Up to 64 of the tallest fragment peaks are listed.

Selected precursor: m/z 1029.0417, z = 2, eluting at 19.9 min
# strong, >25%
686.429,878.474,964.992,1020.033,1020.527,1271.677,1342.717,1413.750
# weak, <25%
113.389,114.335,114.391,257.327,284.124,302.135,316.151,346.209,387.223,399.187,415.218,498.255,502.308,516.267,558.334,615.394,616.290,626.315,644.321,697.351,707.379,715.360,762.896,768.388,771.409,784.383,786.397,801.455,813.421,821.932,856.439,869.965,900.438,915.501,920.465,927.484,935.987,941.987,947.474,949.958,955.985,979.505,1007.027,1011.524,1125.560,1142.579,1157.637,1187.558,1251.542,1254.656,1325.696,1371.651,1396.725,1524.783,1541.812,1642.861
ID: VSDLTQAANKNNDALRQAK
P(correct): 99%
Mods: none
Elemental formula: C84H145N29O31
Calculated mass: 2056.0661 Da
Intensity explained: 81%
Bond coverage: 17 of 18
Protein match: Desmin (DES, P17661)
Protein positions: 300-318
Organism: Homo sapiens
Neutral mass: 2056.069 Da
Identified fragments:
b3-H2O 284.124
b3 302.135
int(SDL) 316.151
y3 346.209
a4 387.223
b4 415.218
b5-H2O 498.255
y4 502.308
b5 516.267
y5 615.394
b6-H2O 626.315
b6 644.321
y6 686.429
b7-H2O 697.351
y13++ 707.379
b7 715.360
y14-NH3++ 762.896
b8-H2O 768.388
y14++ 771.409
b8 786.397
y7 801.455
y15-NH3++ 813.421
y15++ 821.932
b16++ 856.439
y16-NH3++ 869.965
y16++ 878.474
b9 900.438
y8 915.501
b17++ 920.465
y17++ 935.987
b18-NH3++ 947.474
b18++ 955.985
y18++ 979.505
precursor-H2O++ 1020.033
precursor-NH3++ 1020.527
b11-NH3 1125.560
b11 1142.579
y10 1157.637
y11-NH3 1254.656
y11 1271.677
y12-NH3 1325.696
y12 1342.717
b13 1371.651
y13-NH3 1396.725
y13 1413.750
y14-NH3 1524.783
y14 1541.812
y15 1642.861

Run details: The sample comes from Homo sapiens. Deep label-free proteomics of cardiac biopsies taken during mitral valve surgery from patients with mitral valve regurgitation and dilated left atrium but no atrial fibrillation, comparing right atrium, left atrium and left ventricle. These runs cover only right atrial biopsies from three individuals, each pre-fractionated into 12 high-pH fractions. Conditions of this sample: material: right atrium biopsy; clinical group: mitral valve regurgitation; fraction: 11. Cleaved with trypsin. Instrument = Q Exactive; fragmentation = HCD.